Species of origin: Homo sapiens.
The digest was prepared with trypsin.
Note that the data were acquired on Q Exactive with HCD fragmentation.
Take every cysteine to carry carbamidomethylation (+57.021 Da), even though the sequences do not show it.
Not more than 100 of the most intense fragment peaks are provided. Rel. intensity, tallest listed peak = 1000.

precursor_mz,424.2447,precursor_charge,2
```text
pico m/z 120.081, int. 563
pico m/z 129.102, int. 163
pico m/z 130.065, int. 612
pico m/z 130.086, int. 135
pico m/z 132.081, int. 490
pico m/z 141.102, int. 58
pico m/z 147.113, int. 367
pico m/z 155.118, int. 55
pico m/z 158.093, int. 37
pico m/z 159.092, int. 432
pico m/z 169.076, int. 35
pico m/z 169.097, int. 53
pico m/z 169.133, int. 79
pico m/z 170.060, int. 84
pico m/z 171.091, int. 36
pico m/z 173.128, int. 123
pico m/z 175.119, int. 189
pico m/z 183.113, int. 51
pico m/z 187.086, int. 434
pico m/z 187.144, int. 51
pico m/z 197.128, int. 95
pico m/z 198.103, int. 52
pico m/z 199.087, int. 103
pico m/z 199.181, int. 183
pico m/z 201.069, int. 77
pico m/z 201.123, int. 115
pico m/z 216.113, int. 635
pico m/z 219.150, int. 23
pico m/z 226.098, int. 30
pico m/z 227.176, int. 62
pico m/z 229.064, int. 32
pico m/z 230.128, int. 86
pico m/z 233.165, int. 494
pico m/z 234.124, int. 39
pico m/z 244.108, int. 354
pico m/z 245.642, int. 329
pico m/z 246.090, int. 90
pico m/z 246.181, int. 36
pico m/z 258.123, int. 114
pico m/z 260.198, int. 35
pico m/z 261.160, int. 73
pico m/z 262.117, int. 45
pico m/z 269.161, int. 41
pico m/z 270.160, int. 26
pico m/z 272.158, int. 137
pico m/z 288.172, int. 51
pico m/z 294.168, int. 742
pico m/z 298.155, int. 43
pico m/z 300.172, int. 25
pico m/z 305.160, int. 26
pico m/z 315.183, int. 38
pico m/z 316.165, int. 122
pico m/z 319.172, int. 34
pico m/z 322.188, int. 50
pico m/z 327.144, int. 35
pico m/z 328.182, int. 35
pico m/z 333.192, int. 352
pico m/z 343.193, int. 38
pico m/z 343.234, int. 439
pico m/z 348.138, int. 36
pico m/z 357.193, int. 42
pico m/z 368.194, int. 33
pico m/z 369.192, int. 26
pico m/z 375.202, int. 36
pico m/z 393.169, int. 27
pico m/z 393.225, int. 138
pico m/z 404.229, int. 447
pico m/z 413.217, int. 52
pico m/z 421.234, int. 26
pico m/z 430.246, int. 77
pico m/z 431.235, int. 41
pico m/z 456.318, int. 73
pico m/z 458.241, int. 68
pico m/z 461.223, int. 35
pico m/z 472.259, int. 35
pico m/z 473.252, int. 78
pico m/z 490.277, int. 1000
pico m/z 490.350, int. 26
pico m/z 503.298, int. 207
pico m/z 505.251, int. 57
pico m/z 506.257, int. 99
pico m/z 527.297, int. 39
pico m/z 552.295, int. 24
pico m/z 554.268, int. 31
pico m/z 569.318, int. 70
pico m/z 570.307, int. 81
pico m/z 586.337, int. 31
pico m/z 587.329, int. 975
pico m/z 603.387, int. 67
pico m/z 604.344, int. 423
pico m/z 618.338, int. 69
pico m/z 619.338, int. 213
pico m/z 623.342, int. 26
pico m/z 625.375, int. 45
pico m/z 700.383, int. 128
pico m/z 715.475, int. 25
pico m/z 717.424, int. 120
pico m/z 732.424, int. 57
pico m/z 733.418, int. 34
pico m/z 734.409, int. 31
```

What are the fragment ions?
ion	m/z
imm. F	120.081
y1-NH3	158.093
y1	175.119
a2	233.165
y4²⁺	245.642
b2	261.160
y5²⁺	294.168
y2-NH3	305.160
int PAF	316.165
y2	322.188
y3	393.225
int FPPA	413.217
y4-NH3	473.252
y4	490.277
y5-NH3	570.307
y5	587.329

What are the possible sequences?
LFPPAFR, probability 0.99